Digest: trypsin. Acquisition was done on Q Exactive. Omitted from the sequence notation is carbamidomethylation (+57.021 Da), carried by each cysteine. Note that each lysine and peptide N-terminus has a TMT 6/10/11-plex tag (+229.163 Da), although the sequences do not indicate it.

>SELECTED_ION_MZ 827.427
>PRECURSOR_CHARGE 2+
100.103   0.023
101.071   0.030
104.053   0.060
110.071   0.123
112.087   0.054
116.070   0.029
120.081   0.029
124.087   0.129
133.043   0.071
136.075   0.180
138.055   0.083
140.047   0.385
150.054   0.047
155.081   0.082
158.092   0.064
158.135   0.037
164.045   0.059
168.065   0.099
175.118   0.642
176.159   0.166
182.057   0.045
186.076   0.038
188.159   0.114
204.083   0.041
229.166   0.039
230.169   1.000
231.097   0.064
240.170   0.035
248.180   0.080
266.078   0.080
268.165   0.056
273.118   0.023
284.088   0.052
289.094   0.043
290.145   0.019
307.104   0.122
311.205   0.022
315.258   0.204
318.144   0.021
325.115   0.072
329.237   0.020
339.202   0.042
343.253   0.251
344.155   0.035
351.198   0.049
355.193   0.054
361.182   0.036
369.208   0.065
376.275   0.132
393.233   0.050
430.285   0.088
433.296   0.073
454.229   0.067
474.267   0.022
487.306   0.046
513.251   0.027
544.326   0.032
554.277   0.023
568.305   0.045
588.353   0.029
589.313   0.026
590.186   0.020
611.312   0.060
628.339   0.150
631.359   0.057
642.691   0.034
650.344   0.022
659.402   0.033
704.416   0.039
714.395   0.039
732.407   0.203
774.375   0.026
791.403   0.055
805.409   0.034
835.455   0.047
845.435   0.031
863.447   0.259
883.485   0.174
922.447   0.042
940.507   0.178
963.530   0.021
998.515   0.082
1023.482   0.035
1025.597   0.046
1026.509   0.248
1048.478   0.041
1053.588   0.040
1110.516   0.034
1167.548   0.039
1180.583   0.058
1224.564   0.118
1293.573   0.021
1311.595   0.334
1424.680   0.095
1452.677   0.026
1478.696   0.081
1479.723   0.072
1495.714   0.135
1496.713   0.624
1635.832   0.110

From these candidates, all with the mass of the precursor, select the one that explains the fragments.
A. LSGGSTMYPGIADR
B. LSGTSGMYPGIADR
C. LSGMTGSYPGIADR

Best fit: A
Count of matched b and y ions: 22 for A, 19 for B and 16 for C.

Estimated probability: 0.99
Assigned peaks:
- 104.053: Imm-M
- 112.087: Imm-R-NH3
- 136.075: Imm-Y
- 158.092: y1-NH3
- 175.118: y1
- 230.169: tag ion
- 268.165: int. PGI
- 273.118: y2-NH3
- 290.145: y2
- 315.258: a1
- 318.144: int. YPG
- 339.202: int. PGIA
- 343.253: b1
- 344.155: y3-NH3
- 361.182: y3
- 430.285: b2
- 454.229: int. PGIAD
- 474.267: y4
- 487.306: b3
- 544.326: b4
- 611.312: y6-NH3
- 628.339: y6
- 631.359: b5
- 704.416: a6
- 714.395: b6-H2O
- 732.407: b6
- 774.375: y7-NH3
- 791.403: y7
- 835.455: a7
- 845.435: b7-H2O
- 863.447: b7
- 922.447: y8
- 998.515: a8
- 1023.482: y9
- 1026.509: b8
- 1110.516: y10
- 1167.548: y11
- 1180.583: b10
- 1224.564: y12
- 1293.573: y13-H2O
- 1311.595: y13
- 1479.723: b13